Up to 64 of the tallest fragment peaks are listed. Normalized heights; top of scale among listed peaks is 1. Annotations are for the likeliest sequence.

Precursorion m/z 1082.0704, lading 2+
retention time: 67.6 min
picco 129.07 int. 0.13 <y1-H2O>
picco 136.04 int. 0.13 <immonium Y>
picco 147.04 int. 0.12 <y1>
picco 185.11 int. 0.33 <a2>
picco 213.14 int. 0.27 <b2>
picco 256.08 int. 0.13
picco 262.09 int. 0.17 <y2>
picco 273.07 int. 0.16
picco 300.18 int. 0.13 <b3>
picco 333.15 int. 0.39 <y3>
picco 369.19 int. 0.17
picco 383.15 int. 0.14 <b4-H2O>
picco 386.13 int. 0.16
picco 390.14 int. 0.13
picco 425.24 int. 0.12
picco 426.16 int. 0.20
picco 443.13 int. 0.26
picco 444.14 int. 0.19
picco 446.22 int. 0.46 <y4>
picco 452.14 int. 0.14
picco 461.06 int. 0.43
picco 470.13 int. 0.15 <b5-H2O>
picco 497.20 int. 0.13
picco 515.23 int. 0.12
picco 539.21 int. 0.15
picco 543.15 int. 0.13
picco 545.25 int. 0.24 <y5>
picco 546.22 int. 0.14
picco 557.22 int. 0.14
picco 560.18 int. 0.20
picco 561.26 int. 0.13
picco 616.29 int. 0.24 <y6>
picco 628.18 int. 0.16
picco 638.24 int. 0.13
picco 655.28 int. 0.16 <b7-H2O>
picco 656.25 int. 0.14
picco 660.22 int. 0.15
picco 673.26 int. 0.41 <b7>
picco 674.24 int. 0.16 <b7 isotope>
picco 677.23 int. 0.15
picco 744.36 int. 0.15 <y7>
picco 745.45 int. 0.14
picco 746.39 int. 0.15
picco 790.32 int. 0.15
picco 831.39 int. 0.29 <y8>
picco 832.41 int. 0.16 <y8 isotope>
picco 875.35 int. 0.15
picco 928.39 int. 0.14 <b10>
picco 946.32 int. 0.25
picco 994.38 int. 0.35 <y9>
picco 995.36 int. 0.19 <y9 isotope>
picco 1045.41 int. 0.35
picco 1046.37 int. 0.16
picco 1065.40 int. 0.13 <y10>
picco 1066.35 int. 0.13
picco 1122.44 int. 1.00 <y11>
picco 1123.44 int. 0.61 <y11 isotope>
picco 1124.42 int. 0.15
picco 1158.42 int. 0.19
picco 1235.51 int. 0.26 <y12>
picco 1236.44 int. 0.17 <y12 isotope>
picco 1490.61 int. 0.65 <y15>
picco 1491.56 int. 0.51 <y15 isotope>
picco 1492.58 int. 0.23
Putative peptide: IVSTSNAPSAIGAYSQAVIADK
Posterior probability: 99%
Share of listed intensity explained: 58%
Backbone bonds with an ion: 15 of 21
From protein: Uncharacterized protein (A0A913WT82)
Position in protein: 15-36
Species: Exaiptasia diaphana
Observed mass: 2162.126 Da

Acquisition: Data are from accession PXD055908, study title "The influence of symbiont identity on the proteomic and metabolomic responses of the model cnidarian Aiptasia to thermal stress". Sample species: Exaiptasia diaphana. Digestion protease: trypsin. Instrument: Orbitrap Fusion Lumos, HCD. Low-resolution MS/MS; allow 0.5 m/z on fragment masses.